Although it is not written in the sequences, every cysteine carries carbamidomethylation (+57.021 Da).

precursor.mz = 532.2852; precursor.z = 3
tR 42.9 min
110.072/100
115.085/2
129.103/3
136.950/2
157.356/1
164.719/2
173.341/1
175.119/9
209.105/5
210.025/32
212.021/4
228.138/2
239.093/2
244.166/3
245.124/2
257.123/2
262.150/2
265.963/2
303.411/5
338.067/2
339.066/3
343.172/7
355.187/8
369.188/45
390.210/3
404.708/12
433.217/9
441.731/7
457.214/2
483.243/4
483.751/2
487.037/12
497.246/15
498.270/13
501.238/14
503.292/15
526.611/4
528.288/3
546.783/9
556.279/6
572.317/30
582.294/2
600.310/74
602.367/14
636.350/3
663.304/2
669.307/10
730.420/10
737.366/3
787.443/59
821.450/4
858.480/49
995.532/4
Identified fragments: 175.119 is y1 +R, 262.150 is y2 +S, 390.210 is y3 +Q, 503.292 is y4 +L, 602.367 is y5 +V, 730.420 is y6 +Q, 787.443 is y7 +G, 858.480 is y8 +A, 995.532 is y9 +H, 498.270 is y9^2, 343.172 is b3 +RAD, 501.238 is b5 +GT, 600.310 is b6 +V, 737.366 is b7 +H, 369.188 is b7^2, 404.708 is b8^2 +A, 433.217 is b9^2 +G, 497.246 is b10^2 +Q, 546.783 is b11^2 +V, 245.124 is y2-17, 582.294 is b6-18, 572.317 is a6, 526.611 is parent-17^3, 209.105 is internal-HA, 257.123 is internal-AGQ, 110.072 is Imm-H
Suggested sequence: RADGTVHAGQVLQSR
Match confidence: very strong
Mods: none | Molecular formula: C65H111N25O22 | Bond coverage: 11 of 14 | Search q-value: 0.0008 | Protein: Histone acetyltransferase (Dvir\GJ16786, B4M8C2) | Protein's organism: Drosophila virilis | Neutral mass: 1593.834 Da | Order taken from the database: R1-D3, G4-T5

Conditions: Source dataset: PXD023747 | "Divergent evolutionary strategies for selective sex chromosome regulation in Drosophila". Organism: Drosophila virilis. Conditions of this sample: treatment: FLAG pull-down of MSL2vir-FLAG; extract: anti-FLAG affinity purification, on-bead tryptic digest. Enzyme: trypsin. Fragment spectra were generated by HCD and measured on Q Exactive HF.